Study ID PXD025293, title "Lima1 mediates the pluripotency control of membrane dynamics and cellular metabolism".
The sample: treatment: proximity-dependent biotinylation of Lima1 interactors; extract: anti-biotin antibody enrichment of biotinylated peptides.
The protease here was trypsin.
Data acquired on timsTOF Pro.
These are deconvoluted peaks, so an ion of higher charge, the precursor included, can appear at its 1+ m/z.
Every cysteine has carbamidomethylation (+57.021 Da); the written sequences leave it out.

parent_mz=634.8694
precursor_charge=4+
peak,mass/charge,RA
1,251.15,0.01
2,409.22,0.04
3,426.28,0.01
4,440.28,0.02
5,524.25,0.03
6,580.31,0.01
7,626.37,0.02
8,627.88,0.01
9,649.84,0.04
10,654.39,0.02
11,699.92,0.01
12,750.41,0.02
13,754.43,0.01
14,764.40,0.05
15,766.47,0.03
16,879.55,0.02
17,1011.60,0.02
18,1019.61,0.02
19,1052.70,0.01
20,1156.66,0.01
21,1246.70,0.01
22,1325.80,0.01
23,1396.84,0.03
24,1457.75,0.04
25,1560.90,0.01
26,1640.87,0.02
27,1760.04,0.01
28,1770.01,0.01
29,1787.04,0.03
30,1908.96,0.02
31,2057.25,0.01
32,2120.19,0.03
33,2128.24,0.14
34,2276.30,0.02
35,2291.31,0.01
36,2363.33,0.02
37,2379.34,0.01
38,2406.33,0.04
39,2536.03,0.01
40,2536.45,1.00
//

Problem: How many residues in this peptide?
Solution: Number of residues: 22.

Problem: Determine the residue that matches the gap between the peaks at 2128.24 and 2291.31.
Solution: Delta = 163.07; match: tyrosine (Y) (residue mass 163.06).

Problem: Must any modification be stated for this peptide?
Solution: None.

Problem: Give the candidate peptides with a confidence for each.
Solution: LFRPRLIIAGTSAYARLIDYAR (high)

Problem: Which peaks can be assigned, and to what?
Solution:
409.22: y3
440.28: b7-NH3(2+)
524.25: y4
649.84: y11(2+)
750.41: y6
764.40: y14(2+)
766.47: b6-NH3
879.55: b7-NH3
1325.80: b12
1396.84: b13
1640.87: y15
1770.01: b16-NH3
1787.04: b16
2120.19: y19
2128.24: b19
2276.30: y20
2291.31: b20
2406.33: y21-NH3
2536.45: precursor

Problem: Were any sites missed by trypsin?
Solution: 2 left uncut: after R5 and R16.

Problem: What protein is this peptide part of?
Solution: Serine hydroxymethyltransferase, mitochondrial (Shmt2, Q9CZN7), residues 215 to 236.

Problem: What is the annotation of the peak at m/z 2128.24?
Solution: The signal at m/z 2128.24 is annotated b19: the first 19 residues (LFRPRLIIAGTSAYARLID), charge 1+.

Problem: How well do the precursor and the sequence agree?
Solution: The error is +1.8 ppm relative to the theoretical m/z of 634.8682.